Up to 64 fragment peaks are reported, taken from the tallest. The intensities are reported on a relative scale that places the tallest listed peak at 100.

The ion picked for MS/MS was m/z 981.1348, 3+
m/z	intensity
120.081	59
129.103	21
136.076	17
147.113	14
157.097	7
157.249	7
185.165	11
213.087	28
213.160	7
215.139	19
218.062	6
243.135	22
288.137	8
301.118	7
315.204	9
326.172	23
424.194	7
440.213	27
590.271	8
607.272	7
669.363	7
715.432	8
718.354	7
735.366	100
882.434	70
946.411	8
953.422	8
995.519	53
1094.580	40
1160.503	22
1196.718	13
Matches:
1) IEESDM[+15.9949]YLYPDLNTFVIFPW[+3.9949]TAEK (0.35)
Measured neutral mass: 2940.383 Da
Interpreted peaks:
120.081	59	imm(F)
129.103	21	y1-H2O
136.076	17	imm(Y)
147.113	14	y1
157.097	7	?
157.249	7	?
185.165	11	int(VI-CO)
213.087	28	int(PD)
213.160	7	int(VI)
215.139	19	a2
218.062	6	?
243.135	22	b2
288.137	8	?
301.118	7	?
315.204	9	?
326.172	23	int(PDL)
424.194	7	?
440.213	27	int(PDLN)
590.271	8	?
607.272	7	?
669.363	7	?
715.432	8	?
718.354	7	y6-NH3
735.366	100	y6
882.434	70	y7
946.411	8	?
953.422	8	?
995.519	53	y8
1094.580	40	y9
1160.503	22	b9
1196.718	13	?

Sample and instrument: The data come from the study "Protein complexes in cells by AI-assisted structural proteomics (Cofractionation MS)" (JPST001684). The sample was taken from Bacillus subtilis subsp. subtilis str. 168. Recorded for this sample: strain: 168. Proteolysis was carried out with trypsin. MS instrument: Q Exactive.